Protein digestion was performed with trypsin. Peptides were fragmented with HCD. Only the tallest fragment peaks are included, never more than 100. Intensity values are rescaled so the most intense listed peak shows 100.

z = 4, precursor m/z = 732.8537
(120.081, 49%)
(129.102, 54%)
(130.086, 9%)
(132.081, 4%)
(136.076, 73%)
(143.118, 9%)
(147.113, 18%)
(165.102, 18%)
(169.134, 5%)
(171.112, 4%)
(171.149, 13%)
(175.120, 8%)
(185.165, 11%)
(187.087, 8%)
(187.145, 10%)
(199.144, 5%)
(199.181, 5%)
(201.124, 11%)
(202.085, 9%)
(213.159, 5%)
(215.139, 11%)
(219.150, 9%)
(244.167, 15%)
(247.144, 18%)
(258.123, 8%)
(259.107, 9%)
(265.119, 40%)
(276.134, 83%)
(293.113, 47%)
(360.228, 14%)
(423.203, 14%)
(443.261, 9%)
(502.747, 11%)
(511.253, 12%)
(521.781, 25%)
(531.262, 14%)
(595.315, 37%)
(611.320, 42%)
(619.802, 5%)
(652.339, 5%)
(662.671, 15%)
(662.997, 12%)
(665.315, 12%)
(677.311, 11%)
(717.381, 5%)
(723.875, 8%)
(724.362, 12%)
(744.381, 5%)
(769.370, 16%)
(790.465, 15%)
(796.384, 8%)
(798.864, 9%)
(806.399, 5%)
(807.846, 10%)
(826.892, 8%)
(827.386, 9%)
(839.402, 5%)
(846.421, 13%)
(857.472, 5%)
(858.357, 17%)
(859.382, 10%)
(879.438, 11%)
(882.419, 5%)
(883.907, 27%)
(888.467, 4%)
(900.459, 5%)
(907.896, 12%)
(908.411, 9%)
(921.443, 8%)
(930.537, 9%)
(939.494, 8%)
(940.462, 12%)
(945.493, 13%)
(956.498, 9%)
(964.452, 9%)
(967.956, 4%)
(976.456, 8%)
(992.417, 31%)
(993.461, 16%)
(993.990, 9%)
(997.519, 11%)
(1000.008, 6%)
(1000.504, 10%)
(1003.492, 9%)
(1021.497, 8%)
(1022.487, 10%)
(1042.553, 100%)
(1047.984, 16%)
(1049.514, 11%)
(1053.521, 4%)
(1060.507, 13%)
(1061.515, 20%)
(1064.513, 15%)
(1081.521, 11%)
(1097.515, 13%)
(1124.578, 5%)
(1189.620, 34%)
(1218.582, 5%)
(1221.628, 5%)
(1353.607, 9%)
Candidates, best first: {"YEVTNKVGSALNDALDANSDKDSTSSVK": "fairly confident"}
Monoisotopic mass: 2927.3996 Da
Matched intensity: 28%
Bonds covered: 13 of 27
Order not shown by the fragments: Y1-E2, N5-K6, G8-A10, A14-L15, A17-N18, S19-V27
Matched peaks:
147.113 → y1
1053.521 → y10
619.802 → y12^2
1353.607 → y13
677.311 → y13^2
769.370 → y15^2
826.892 → y16^2
883.907 → y17^2
940.462 → y18^2
1047.984 → y21^2
1097.515 → y22^2
1218.582 → y24^2
846.421 → y25^3
879.438 → y26^3
293.113 → b2
1049.514 → b10
129.102 → y1-H2O
130.086 → y1-NH3
265.119 → a2
443.261 → internal VTNK
136.076 → immonium Y
827.386 → y16^2 13C